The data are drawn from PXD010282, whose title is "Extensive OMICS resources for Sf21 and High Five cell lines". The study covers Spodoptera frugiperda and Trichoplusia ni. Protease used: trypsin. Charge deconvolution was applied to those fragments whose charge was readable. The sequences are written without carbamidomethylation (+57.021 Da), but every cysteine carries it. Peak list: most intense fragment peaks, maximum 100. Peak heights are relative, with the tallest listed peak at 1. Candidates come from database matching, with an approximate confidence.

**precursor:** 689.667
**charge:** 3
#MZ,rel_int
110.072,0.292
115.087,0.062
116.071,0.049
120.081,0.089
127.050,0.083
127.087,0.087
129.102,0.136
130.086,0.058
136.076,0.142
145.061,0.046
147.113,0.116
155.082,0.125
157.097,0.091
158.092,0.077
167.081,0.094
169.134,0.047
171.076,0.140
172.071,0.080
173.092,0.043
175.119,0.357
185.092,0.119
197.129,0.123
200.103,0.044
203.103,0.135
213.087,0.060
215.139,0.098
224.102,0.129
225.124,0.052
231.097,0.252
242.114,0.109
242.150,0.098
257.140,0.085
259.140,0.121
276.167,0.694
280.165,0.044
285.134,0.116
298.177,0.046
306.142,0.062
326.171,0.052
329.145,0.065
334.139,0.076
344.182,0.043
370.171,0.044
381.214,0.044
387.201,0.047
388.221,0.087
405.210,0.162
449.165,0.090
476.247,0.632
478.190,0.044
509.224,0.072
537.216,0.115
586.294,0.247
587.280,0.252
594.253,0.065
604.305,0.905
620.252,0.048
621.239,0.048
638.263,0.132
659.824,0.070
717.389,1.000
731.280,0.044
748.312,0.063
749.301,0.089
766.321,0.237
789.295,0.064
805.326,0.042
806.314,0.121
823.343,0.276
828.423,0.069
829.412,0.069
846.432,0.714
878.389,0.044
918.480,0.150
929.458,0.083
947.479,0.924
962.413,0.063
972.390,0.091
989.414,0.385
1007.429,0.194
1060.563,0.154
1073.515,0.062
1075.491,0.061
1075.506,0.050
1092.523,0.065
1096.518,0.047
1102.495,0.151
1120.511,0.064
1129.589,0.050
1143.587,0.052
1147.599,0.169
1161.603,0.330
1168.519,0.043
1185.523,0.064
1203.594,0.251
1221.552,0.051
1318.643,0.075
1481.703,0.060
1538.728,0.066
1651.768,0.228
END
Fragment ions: y1 +R at 175.119, y2 +T at 276.167, y3 +E at 405.210, y4 +A at 476.247, y5 +Q at 604.305, y6 +I at 717.389, y7 +E at 846.432, y8 +T at 947.479, y9 +L at 1060.563, y10 +S at 1147.599, b2 +GN at 172.071, b5 +NNH at 537.216, b6 +T at 638.263, b7 +Q at 766.321, b8 +G at 823.343, b10 +PS at 1007.429, b11 +L at 1120.511, b12 +T at 1221.552, y1-NH3 at 158.092, y2-NH3 at 259.140, y3-H2O at 387.201, y5-H2O at 586.294, y5-NH3 at 587.280, y7-H2O at 828.423, y7-NH3 at 829.412, y10-H2O at 1129.589, b6-H2O at 620.252, b6-NH3 at 621.239, b7-H2O at 748.312, b7-NH3 at 749.301, b8-H2O at 805.326, b8-NH3 at 806.314, b10-H2O at 989.414, b11-H2O at 1102.495, a5 at 509.224, a11 at 1092.523, int GP-CO at 127.087, int GP at 155.082, int PS-CO at 157.097, int PS-H2O at 167.081, int PS at 185.092, int LT-H2O at 197.129, int QA at 200.103, int TE-CO at 203.103, int TE-H2O at 213.087, int LT at 215.139, int GPS-H2O at 224.102, int TE at 231.097, int GPS at 242.114, int IQ at 242.150, int PSL-H2O at 280.165, int PSL at 298.177, int LTE-H2O at 326.171, int QAE at 329.145, int LTE at 344.182, int QGPS at 370.171, imm. H at 110.072
Proposed sequence: GNNNHTQGPSLTEIQAETR
Conf.: 0.99
Theoretical neutral mass: 2065.9777 Da
Share of listed intensity explained: 75%
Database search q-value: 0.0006
Residues whose order the peaks leave open: G1-N2, N3-H5